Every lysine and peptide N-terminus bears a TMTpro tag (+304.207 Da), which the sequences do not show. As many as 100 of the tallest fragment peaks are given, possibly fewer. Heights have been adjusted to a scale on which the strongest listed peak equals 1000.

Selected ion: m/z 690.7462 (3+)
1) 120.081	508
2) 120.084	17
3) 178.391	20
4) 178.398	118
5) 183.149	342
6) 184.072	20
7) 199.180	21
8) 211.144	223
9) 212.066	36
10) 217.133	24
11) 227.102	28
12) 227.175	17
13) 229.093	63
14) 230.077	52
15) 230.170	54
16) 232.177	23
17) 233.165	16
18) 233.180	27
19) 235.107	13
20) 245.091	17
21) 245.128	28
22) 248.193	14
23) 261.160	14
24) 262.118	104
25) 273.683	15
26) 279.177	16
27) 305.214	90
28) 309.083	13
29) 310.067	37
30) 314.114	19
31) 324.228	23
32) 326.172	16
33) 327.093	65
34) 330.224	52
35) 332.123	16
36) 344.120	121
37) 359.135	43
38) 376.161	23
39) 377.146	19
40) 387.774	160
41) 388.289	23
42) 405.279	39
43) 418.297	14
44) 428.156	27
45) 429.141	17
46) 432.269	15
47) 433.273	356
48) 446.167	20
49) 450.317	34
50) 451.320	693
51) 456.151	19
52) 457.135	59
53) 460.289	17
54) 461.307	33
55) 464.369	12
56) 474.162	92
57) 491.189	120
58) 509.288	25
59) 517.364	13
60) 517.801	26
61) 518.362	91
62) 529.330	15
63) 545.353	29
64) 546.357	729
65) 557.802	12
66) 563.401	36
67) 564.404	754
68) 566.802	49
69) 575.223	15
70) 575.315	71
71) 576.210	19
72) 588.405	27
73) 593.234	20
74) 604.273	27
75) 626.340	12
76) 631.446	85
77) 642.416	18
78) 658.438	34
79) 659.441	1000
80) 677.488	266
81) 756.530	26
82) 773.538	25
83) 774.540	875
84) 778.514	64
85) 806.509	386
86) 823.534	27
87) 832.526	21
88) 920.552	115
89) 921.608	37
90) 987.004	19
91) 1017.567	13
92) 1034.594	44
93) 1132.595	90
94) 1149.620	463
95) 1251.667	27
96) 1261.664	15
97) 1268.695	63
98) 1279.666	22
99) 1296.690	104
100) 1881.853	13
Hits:
1) QLLFNNDFPLLK, very strong, 99%
Formula: C86[13C]14H158N18[15N]4O24; Theoretical neutral mass: 2069.2170 Da; Share of listed intensity explained: 84%; Cleavages seen: 11 of 11; From protein: Exosome complex component RRP40 (RRP40, Q08285); Protein positions: 165-176; Precursor neutral mass: 2069.217 Da; Order not shown by the fragments: none
Ion assignments:
imm. F: 120.081
internal-PL-CO: 183.149
internal-LL-CO: 199.180
internal-PL: 211.144
internal-FP-CO: 217.133
internal-LL: 227.175
internal-NN: 229.093
internal-ND: 230.077
internal-LF-CO: 233.165
internal-FP: 245.128
internal-LF: 261.160
internal-FN: 262.118
tag ion: 305.214
internal-PLL: 324.228
internal-NND: 344.120
internal-FNN: 376.161
internal-NDF: 377.146
y4^2: 387.774
a1: 405.279
b1: 433.273
y1: 451.320
y5^2: 461.307
internal-FNND: 491.189
a2: 518.362
b2-NH3: 529.330
b2: 546.357
y2: 564.404
a3: 631.446
b3-NH3: 642.416
b3: 659.441
y3: 677.488
y4-H2O: 756.530
y4: 774.540
a4: 778.514
b4: 806.509
b5: 920.552
y5: 921.608
b6-NH3: 1017.567
b6: 1034.594
b7-NH3: 1132.595
b7: 1149.620
a8: 1268.695
b8-NH3: 1279.666
b8: 1296.690

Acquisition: Source species: Saccharomyces cerevisiae. Sample conditions: strain: W303; material: cells; genotype: wild type; medium: YEPD (yeast extract, peptone, glucose); method: TMT isobaric labelling. For digestion, trypsin was used. Fragmentation type: HCD.